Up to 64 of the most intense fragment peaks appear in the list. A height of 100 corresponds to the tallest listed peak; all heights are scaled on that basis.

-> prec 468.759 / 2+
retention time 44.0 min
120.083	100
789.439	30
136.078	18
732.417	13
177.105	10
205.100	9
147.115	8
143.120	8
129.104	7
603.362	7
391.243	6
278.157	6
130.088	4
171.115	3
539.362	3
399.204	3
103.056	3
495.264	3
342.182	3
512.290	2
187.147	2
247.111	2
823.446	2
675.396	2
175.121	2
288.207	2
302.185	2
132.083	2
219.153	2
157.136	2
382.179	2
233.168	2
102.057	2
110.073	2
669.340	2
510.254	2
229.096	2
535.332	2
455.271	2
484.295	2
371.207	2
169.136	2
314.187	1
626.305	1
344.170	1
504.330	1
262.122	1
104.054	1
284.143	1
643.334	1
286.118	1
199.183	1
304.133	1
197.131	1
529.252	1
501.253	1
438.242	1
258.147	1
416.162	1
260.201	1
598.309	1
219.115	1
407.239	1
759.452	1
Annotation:
147.115: y1 +K
278.157: y2 +M
391.243: y3 +L
504.330: y4 +I
675.396: y6 +GN
732.417: y7 +G
789.439: y8 +G
205.100: b2 +FG
262.122: b3 +G
129.104: y1-H2O
130.088: y1-NH3
416.162: b5-NH3
529.252: b6-NH3
177.105: a2
229.096: internal-GGN
286.118: internal-GGGN
342.182: internal-GGNI
104.054: immonium M
120.083: immonium F
Call: FGGGNILMK (very high)
Molecular formula: C42H69N11O11S
Explained intensity: 66%
Backbone bonds with an ion: 7 of 8
Precursor neutral mass: 935.503 Da
Stretches of unproven order: G4-N5

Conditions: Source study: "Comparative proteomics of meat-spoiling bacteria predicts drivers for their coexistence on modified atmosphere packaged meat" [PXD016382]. Experimental condition: material: bacterial cells; medium: meat simulation medium; time: exponential growth phase. Enzyme used for proteolysis: trypsin. The peptide ions were fragmented by HCD; the mass spectrometer was Q Exactive HF-X.